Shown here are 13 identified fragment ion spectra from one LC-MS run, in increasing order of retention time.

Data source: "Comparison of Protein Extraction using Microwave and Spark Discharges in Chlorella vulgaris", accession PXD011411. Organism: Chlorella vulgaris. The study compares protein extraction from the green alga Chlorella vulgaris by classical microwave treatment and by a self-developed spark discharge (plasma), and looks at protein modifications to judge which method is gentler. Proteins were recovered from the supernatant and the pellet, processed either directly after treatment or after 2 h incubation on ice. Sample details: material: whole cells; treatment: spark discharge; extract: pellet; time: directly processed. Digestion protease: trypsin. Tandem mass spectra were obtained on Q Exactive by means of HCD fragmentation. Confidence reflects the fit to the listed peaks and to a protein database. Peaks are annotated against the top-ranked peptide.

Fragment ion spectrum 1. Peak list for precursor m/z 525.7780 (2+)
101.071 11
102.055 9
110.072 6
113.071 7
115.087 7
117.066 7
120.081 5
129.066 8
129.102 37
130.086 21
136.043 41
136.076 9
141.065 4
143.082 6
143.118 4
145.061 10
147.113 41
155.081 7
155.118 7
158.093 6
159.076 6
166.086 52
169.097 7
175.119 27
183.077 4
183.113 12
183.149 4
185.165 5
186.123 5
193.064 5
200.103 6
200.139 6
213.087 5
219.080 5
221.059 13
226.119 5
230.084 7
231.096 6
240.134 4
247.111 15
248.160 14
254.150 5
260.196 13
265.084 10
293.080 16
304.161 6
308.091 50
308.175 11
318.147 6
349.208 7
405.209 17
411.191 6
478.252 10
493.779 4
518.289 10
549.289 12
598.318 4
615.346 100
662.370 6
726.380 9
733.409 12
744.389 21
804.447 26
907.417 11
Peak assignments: y1 +K = 147.113; y2 +T = 248.160; y3 +T = 349.208; y4 +E = 478.252; y5 +A = 549.289; y6 +I = 662.370; y7 +A = 733.409; y8 +A = 804.447; b2 +VM(ox) = 247.111; b3 +A = 318.147; y1-H2O = 129.102; y1-NH3 = 130.086; b2-CH4SO = 183.113; b3-CH4SO = 254.150; precursor-CH4SO(2+) = 493.779; imm(E) = 102.055
Matches:
#1 VM(ox)AAIAETTK (prob. 99%)
Modified residues: oxidation on M2 | Chemical formula: C44H79N11O16S | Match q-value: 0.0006 | Neutral mass: 1049.541 Da

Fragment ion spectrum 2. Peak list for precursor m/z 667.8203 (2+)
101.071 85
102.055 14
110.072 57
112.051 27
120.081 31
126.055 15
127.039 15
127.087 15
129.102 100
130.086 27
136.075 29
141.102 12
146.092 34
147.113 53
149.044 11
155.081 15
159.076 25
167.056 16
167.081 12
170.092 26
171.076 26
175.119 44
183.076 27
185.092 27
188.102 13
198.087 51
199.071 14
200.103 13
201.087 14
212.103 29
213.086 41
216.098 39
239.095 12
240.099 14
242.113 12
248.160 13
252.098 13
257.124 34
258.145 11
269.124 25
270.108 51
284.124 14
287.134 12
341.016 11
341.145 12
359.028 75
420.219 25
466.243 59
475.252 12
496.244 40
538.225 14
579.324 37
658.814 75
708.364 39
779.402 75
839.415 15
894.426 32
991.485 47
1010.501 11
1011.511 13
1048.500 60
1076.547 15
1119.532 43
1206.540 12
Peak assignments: y1 +R = 175.119; y3 +YQ = 466.243; y4 +I = 579.324; y5 +E = 708.364; y6 +A = 779.402; y7 +D = 894.426; y8 +P = 991.485; y8(2+) = 496.244; y9 +G = 1048.500; y10 +A = 1119.532; b2 +QS = 216.098; b3 +A = 287.134; b2-H2O = 198.087; b2-NH3 = 199.071; b3-H2O = 269.124; b3-NH3 = 270.108; b6-H2O = 538.225; a1 = 101.071; a2 = 188.102; precursor-H2O(2+) = 658.814; internal GP-CO = 127.087; internal GP = 155.081; internal SA = 159.076; internal AE-H2O = 183.076; internal PD-CO = 185.092; internal AE = 201.087; internal PD = 213.086; internal PDA = 284.124; internal AGPD = 341.145; imm(E) = 102.055; imm(Y) = 136.075
Matches:
#1 QSAGPDAEIYQR (prob. 99%)
Modified residues: none | Chemical formula: C56H87N17O21 | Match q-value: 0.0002 | Neutral mass: 1333.626 Da

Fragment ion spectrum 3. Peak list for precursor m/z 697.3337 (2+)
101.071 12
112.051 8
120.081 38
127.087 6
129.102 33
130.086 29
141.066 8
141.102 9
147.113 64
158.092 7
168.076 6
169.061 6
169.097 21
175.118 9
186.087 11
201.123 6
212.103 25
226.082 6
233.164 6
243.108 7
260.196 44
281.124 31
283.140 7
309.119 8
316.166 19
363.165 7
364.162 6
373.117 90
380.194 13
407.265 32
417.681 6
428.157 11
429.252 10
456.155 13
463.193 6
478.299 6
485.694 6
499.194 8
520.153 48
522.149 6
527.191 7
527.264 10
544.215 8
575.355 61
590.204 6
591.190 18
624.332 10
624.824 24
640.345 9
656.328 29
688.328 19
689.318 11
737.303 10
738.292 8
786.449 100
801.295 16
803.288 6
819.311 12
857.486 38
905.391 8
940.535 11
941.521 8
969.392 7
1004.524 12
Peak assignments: y1 +K = 147.113; y2 +L = 260.196; y3 +F = 407.265; y4 +A = 478.299; y5 +P = 575.355; y7 +PN = 786.449; y8 +A = 857.486; y8(2+) = 429.252; y9 +M(ox) = 1004.524; b2 +QG = 186.087; b3 +G = 243.108; b8 = 819.311; y1-H2O = 129.102; y1-NH3 = 130.086; b2-H2O = 168.076; b2-NH3 = 169.061; b3-NH3 = 226.082; b4-NH3 = 373.117; b5-NH3 = 520.153; b6-CH4SO = 544.215; b6-H2O = 590.204; b6-NH3 = 591.190; b8-H2O = 801.295; b10-H2O = 969.392; a1 = 101.071; a2 = 158.092; precursor-H2O(2+) = 688.328; internal AP-CO = 141.102; internal AP = 169.097; internal PN = 212.103; internal APN = 283.140; internal PAF = 316.166; internal APNP = 380.194; internal PNPAF = 527.264; internal PNPAFL = 640.345; imm(F) = 120.081
Matches:
#1 QGGM(ox)M(ox)APNPAFLK (prob. 99%)
Modified residues: oxidation on M4 and oxidation on M5 | Chemical formula: C60H96N16O18S2 | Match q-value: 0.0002 | Neutral mass: 1392.653 Da

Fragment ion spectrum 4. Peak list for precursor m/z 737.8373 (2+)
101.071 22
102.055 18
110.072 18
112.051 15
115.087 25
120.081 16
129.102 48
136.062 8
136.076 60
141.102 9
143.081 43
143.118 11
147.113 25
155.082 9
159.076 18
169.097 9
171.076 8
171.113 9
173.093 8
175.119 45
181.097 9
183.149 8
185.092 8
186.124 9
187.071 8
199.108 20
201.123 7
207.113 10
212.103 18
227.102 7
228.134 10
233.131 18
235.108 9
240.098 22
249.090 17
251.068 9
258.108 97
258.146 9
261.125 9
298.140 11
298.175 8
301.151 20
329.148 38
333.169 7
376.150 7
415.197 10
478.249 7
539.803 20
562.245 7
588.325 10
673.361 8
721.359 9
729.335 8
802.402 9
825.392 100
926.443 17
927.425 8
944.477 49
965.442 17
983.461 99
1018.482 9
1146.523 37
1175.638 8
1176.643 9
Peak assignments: y1 +R = 175.119; y7 = 825.392; y8 +T = 926.443; y9 +G = 983.461; y10 +Y = 1146.523; b2 +AA = 143.081; b3 +D = 258.108; b4 +A = 329.148; y9-H2O = 965.442; b3-H2O = 240.098; a2 = 115.087; a4 = 301.151; internal TA-H2O = 155.082; internal GT = 159.076; internal TP-CO = 171.113; internal TA = 173.093; internal TP-H2O = 181.097; internal PS = 185.092; internal AD = 187.071; internal TP = 199.108; internal AY-CO = 207.113; internal AY = 235.108; imm(Y) = 136.076
Matches:
#1 AADAYGTPSYTAMR (prob. 99%)
Modified residues: none | Chemical formula: C63H95N17O22S | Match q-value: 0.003 | Neutral mass: 1473.660 Da

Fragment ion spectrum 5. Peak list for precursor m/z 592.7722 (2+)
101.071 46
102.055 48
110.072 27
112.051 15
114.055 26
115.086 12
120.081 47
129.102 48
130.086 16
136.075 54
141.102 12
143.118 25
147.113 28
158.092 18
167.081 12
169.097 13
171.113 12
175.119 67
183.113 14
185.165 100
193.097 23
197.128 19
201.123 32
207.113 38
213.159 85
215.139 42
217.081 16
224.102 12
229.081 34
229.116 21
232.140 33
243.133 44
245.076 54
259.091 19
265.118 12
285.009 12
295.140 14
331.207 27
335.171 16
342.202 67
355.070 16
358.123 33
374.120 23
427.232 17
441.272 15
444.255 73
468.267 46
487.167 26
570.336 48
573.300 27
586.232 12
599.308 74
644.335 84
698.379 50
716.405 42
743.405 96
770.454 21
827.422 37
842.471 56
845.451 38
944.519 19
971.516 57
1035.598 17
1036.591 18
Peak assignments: y1 +R = 175.119; y2 +G = 232.140; y3 +V = 331.207; y4 +H = 468.267; y5 +M = 599.308; y6 +V = 698.379; y7 +E = 827.422; b1 +(ac)-A = 114.055; b2 +D = 229.081; b3 +E = 358.123; b4 +E = 487.167; b5 +V = 586.232; y1-NH3 = 158.092; internal DEE = 374.120; imm(E) = 102.055; imm(H) = 110.072
Matches:
#1 (ac)-ADEEVMHVGR (prob. 99%)
Modified residues: acetylation on the N-terminus | Chemical formula: C48H77N15O18S | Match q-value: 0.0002 | Neutral mass: 1183.530 Da

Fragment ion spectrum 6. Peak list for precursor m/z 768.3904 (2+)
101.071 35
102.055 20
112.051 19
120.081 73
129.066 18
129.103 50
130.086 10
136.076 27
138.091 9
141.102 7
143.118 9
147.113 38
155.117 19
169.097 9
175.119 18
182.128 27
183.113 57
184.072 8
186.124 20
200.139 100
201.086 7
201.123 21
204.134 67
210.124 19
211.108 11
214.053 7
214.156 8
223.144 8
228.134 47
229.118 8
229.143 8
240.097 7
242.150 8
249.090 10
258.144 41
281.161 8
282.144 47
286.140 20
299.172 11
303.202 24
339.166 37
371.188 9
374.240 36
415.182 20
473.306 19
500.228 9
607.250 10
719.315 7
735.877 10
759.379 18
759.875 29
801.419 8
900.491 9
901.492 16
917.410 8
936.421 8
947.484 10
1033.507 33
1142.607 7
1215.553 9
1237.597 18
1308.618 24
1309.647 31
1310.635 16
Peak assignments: y1 +K = 147.113; y2 +G = 204.134; y3 +V = 303.202; y4 +A = 374.240; y5 +V = 473.306; y10 = 1033.507; y12 +GF = 1237.597; y13 +A = 1308.618; b2 +QV = 228.134; b3 +A = 299.172; y1-H2O = 129.103; y1-NH3 = 130.086; y2-H2O = 186.124; b2-H2O = 210.124; b2-NH3 = 211.108; b3-H2O = 281.161; b3-NH3 = 282.144; b4-NH3 = 339.166; b9-NH3 = 917.410; b12-H2O = 1215.553; a1 = 101.071; a2 = 200.139; precursor-H2O(2+) = 759.379; precursor-NH3(2+) = 759.875; internal AG = 129.066; internal EV-CO = 201.123; internal EV = 229.118; imm(E) = 102.055; imm(F) = 120.081
Matches:
#1 QVAGFSNTEEVAVGK (prob. 99%)
Modified residues: none | Chemical formula: C66H106N18O24 | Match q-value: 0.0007 | Neutral mass: 1534.766 Da

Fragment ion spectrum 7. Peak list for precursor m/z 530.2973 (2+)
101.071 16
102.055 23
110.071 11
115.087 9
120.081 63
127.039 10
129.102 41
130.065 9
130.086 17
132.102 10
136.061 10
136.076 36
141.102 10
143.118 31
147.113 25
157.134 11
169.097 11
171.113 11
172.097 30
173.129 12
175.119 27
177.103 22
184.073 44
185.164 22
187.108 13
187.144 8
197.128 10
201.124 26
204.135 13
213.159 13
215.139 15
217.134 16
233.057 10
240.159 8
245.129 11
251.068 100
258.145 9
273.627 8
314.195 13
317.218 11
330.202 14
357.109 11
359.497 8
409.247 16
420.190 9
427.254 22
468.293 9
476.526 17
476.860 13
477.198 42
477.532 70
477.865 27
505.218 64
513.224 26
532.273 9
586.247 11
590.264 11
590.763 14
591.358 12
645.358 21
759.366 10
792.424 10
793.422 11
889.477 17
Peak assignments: y1 +R = 175.119; y4 +LED = 532.273; y5 +L = 645.358; y6 +F = 792.424; y7 +P = 889.477; b2 +AV = 171.113; a2 = 143.118; imm(E) = 102.055; imm(F) = 120.081
Matches:
#1 AVPFLLEDR (prob. 90%)
Modified residues: none | Chemical formula: C49H78N12O14 | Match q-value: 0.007 | Neutral mass: 1058.580 Da

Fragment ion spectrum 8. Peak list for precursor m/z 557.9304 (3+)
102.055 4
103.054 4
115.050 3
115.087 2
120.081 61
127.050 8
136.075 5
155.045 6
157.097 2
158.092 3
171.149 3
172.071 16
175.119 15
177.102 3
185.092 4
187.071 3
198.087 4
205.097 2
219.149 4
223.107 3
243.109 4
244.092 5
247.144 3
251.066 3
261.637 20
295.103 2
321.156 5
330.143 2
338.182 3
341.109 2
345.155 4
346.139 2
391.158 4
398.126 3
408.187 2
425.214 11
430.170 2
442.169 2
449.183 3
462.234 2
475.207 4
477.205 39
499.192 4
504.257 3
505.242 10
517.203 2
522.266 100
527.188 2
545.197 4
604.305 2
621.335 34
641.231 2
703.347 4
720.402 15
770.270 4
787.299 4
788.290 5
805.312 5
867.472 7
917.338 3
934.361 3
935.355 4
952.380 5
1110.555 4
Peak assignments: y1 +R = 175.119; y2 +Y = 338.182; y3 +S = 425.214; y4 +P = 522.266; y4(2+) = 261.637; y5 +V = 621.335; y6 +V = 720.402; y7 +F = 867.472; y10 +GGE = 1110.555; b2 +GN = 172.071; b3 +A = 243.109; b9 = 805.312; b10 +F = 952.380; y1-NH3 = 158.092; y2-NH3 = 321.156; y3-NH3 = 408.187; y4-H2O = 504.257; y4-NH3 = 505.242; y5-NH3 = 604.305; b2-NH3 = 155.045; b4-NH3 = 341.109; b5-NH3 = 398.126; b6-NH3 = 545.197; b9-H2O = 787.299; b9-NH3 = 788.290; b10-H2O = 934.361; b10-NH3 = 935.355; internal GG = 115.050; internal PS-CO = 157.097; internal GF-CO = 177.102; internal PS = 185.092; internal AD = 187.071; internal GF = 205.097; internal FV-CO = 219.149; internal ADG = 244.092; internal FV = 247.144; internal ADGF = 391.158; imm(E) = 102.055; imm(F) = 120.081; imm(Y) = 136.075
Matches:
#1 GNADGFGGEFVVPSYR (prob. 99%)
Modified residues: none | Chemical formula: C75H106N20O24 | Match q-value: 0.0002 | Neutral mass: 1670.769 Da

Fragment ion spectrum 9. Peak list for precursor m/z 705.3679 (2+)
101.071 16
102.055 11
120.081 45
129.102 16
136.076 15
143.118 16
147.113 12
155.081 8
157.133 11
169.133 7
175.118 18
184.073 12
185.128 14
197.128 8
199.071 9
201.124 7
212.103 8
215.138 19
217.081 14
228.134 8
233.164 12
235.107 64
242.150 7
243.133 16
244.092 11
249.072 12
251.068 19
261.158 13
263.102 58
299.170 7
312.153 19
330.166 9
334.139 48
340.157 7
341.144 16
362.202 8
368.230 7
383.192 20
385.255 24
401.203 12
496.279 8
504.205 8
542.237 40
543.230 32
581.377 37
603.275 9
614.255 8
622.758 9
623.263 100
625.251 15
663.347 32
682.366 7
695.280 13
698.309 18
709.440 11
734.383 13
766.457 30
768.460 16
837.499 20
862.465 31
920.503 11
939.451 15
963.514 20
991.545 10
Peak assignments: y1 +K = 147.113; y7 = 862.465; y8 +T = 963.514; b2 +DF = 263.102; b3 +A = 334.139; y1-H2O = 129.102; a2 = 235.107; internal PDQ = 341.144; internal PDQY = 504.205; internal PDQYV = 603.275; imm(Q) = 101.071; imm(F) = 120.081; imm(Y) = 136.076
Matches:
#1 DFALTPDQYVLK (prob. 90%)
Modified residues: none | Chemical formula: C66H100N14O20 | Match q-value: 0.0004 | Neutral mass: 1408.721 Da

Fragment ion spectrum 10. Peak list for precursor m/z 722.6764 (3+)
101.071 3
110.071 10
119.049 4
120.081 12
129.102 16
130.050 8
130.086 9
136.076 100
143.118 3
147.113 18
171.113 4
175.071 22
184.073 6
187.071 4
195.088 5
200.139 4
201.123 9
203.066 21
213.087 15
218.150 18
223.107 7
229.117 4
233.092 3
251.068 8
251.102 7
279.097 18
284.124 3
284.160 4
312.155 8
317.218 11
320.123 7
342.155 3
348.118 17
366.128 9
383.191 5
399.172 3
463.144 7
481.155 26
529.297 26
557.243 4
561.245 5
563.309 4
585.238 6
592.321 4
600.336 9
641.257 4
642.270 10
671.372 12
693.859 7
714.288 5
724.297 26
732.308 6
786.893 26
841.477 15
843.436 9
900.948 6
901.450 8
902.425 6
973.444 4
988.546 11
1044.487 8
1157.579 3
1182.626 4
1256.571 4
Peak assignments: y1 +K = 147.113; y2 +A = 218.150; y3 +V = 317.218; y5 +PD = 529.297; y6 +A = 600.336; y7 +A = 671.372; y9 +GI = 841.477; y10 +F = 988.546; y11(2+) +H = 563.309; y12 +G = 1182.626; y14(2+) +GF = 693.859; y16(2+) +GE = 786.893; y17(2+) +I = 843.436; y18(2+) +D = 900.948; b2 +DS = 203.066; b3 +Y = 366.128; b4 +D = 481.155; y1-H2O = 129.102; y1-NH3 = 130.086; y2-H2O = 200.139; y2-NH3 = 201.123; b3-H2O = 348.118; b4-H2O = 463.144; a2 = 175.071; internal IG-CO = 143.118; internal IG = 171.113; internal GE = 187.071; internal GH = 195.088; internal PD = 213.087; internal SY-CO = 223.107; internal DI = 229.117; internal SY-H2O = 233.092; internal SY = 251.102; internal YD = 279.097; internal APD = 284.124; internal PDV = 312.155; internal FGH = 342.155; internal APDV = 383.191; imm(H) = 110.071; imm(F) = 120.081; imm(Y) = 136.076; y18(2+) 13C = 901.450
Matches:
#1 DSYDIGEGFGHFGIAAPDVAK (prob. 99%)
Modified residues: none | Chemical formula: C98H140N24O32 | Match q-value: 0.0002 | Neutral mass: 2165.007 Da

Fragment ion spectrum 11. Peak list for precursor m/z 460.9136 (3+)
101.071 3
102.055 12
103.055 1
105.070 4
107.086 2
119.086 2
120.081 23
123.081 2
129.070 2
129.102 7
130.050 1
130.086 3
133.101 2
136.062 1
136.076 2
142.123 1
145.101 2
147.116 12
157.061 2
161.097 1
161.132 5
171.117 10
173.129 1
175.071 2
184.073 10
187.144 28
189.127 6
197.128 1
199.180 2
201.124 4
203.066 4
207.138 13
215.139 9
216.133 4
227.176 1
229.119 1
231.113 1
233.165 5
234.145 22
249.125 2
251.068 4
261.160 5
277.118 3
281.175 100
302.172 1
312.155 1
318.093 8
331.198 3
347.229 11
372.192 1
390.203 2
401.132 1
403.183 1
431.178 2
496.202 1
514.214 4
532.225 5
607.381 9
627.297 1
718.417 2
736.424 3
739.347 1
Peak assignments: y2 +SK = 234.145; y3 +I = 347.229; y5 +FL = 607.381; y6 +E = 736.424; b2 +TI = 215.139; b3 +S = 302.172; b5 +DD = 532.225; y1-H2O = 129.102; y1-NH3 = 130.086; y2-H2O = 216.133; y6-H2O = 718.417; b2-H2O = 197.128; b5-H2O = 514.214; b6-H2O = 627.297; a2 = 187.144; internal SDD = 318.093; internal LEF-H2O = 372.192; internal LEF = 390.203; internal ISDD = 431.178; imm(E) = 102.055; imm(F) = 120.081
Matches:
#1 TISDDLEFLISK (prob. 99%)
Modified residues: none | Chemical formula: C62H101N13O22 | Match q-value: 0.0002 | Neutral mass: 1379.719 Da

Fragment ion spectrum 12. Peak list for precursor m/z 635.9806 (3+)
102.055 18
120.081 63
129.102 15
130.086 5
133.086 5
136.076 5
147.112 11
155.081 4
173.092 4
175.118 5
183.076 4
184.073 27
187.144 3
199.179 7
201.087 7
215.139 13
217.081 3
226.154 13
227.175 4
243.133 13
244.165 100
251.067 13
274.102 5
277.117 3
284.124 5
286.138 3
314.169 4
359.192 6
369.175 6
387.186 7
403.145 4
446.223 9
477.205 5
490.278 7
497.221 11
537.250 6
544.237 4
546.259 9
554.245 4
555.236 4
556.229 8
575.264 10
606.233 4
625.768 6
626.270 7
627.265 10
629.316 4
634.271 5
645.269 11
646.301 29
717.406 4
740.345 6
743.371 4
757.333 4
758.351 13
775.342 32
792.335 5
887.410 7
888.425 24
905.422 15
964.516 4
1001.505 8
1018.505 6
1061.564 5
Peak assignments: y1 +K = 147.112; y2 +P = 244.165; y3 +D = 359.192; y4 +S = 446.223; y5 +E = 575.264; y6 +A = 646.301; y7 +E = 775.342; y8 +L = 888.425; y9 +L = 1001.505; b3 +IGD = 286.138; b4 +T = 387.186; b6 +LE = 629.316; b7 +E = 758.351; b8 +F = 905.422; b9 +L = 1018.505; y1-H2O = 129.102; y1-NH3 = 130.086; y2-H2O = 226.154; y7-H2O = 757.333; b4-H2O = 369.175; b7-H2O = 740.345; b8-H2O = 887.410; internal EA-CO = 173.092; internal EA-H2O = 183.076; internal TL-CO = 187.144; internal LL-CO = 199.179; internal EA = 201.087; internal TL = 215.139; internal DT = 217.081; internal LL = 227.175; internal LE = 243.133; internal GDT = 274.102; internal EF = 277.117; internal LEA = 314.169; internal AESD = 403.145; imm(E) = 102.055; imm(F) = 120.081
Matches:
#1 IGDTLEEFLLEAESDPK (prob. 99%)
Modified residues: none | Chemical formula: C84H132N18O32 | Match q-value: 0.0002 | Neutral mass: 1904.920 Da

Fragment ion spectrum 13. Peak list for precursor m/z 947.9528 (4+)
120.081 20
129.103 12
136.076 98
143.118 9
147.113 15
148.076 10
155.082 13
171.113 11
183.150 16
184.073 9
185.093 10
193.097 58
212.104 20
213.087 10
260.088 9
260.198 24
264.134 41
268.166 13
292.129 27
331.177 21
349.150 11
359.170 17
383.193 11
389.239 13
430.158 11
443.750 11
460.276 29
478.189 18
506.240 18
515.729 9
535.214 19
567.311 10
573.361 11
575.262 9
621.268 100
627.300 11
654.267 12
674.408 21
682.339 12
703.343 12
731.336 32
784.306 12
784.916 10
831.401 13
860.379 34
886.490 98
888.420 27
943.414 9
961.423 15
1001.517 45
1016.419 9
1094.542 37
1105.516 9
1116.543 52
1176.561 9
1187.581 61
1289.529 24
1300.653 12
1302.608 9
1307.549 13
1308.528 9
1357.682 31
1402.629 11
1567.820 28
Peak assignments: y1 +K = 147.113; y2 +L = 260.198; y3 +E = 389.239; y4 +A = 460.276; y5 +L = 573.361; y6 +T = 674.408; y8 +PD = 886.490; y8(2+) = 443.750; y9 +D = 1001.517; y10 +D = 1116.543; y11 +A = 1187.581; y12 +L = 1300.653; y13 +G = 1357.682; y15 +PL = 1567.820; y1-H2O = 129.103; internal LG-CO = 143.118; internal GP = 155.082; internal LG = 171.113; internal DP-CO = 185.093; internal GPG = 212.104; internal DP = 213.087; internal PLG = 268.166; internal PGGF = 359.170; internal DPLG = 383.193; internal EGQD = 430.158; internal PLGLAD = 567.311; internal PDTLAE = 627.300; imm(F) = 120.081; imm(Y) = 136.076
Matches:
#1 ANGEGPGGFAEGQDNLYPGGAFDPLGLADDPDTLAELK (prob. 90%)
Modified residues: none | Chemical formula: C166H246N42O60 | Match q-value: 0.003 | Neutral mass: 3787.782 Da